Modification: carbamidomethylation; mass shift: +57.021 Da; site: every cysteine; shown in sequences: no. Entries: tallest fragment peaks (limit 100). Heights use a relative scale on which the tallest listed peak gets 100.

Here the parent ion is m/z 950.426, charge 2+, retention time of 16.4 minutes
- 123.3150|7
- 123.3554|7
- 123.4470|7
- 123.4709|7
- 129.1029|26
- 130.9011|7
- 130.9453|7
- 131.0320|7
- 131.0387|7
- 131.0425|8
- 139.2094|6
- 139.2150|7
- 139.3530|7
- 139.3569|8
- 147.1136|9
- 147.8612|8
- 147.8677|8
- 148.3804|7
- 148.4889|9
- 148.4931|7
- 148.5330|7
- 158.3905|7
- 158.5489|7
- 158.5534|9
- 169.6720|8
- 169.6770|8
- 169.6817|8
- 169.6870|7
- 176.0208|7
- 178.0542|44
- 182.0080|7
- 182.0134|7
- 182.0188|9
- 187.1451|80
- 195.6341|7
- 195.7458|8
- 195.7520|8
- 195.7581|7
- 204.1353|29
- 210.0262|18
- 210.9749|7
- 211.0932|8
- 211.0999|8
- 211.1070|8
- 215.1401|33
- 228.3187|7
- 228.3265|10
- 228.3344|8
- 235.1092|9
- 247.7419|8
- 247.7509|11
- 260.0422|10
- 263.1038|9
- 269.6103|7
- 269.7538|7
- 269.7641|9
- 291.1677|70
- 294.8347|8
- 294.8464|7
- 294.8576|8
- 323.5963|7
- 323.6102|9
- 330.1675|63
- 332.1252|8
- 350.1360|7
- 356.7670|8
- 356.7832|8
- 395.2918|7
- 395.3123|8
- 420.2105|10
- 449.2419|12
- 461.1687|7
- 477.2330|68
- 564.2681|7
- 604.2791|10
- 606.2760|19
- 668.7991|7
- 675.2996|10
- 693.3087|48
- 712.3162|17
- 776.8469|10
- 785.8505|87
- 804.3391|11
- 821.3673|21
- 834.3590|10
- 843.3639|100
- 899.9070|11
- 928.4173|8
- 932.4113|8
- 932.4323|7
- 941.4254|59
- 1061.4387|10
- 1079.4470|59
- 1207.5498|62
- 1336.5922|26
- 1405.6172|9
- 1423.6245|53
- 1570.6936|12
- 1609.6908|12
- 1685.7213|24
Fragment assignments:
m/z 147.1136: y(1) +K
m/z 204.1353: y(2) +G
m/z 291.1677: y(3) +S
m/z 420.2105: y(4) +E
m/z 606.2760: y(6) +EG
m/z 821.3673: y(8) +QS
m/z 1079.4470: y(10) +EE
m/z 1336.5922: y(12) +EK
m/z 668.7991: y(12)^2
m/z 1570.6936: y(14) +FS
m/z 785.8505: y(14)^2
m/z 1685.7213: y(15) +D
m/z 843.3639: y(15)^2
m/z 899.9070: y(16)^2 +I
m/z 215.1401: b(2) +TI
m/z 330.1675: b(3) +D
m/z 477.2330: b(4) +F
m/z 564.2681: b(5) +S
m/z 693.3087: b(6) +E
m/z 1207.5498: b(10)
m/z 604.2791: b(10)^2
m/z 1423.6245: b(12) +SE
m/z 712.3162: b(12)^2
m/z 1609.6908: b(14) +GE
m/z 129.1029: y(1)-H2O
m/z 804.3391: y(8)-NH3
m/z 1061.4387: y(10)-H2O
m/z 776.8469: y(14)-H2O^2
m/z 834.3590: y(15)-H2O^2
m/z 675.2996: b(6)-H2O
m/z 932.4323: b(8)-H2O
m/z 1405.6172: b(12)-H2O
m/z 187.1451: a(2)
m/z 449.2419: a(4)
m/z 941.4254: prec-H2O^2
m/z 235.1092: internal FS
m/z 263.1038: internal DF
m/z 332.1252: internal DFS-H2O
m/z 350.1360: internal DFS
Leading candidate: TIDFSEKEEQSEGESGK
Estimated confidence: 0.99
Modified residues: none
Formula: C78H122N20O35
Theoretical neutral mass: 1898.8381 Da
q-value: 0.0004
Residues whose order the peaks leave open: none

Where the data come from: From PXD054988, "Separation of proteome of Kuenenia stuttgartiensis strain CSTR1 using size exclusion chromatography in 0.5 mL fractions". Taxon: Candidatus Kuenenia stuttgartensis. Experimental condition: run type: fraction series; strain: CSTR1; material: cell extract; extract: size exclusion fraction F18 (0.5 mL); fraction: F18. The digesting enzyme was trypsin. Spectra from Orbitrap Fusion, fragmentation method HCD.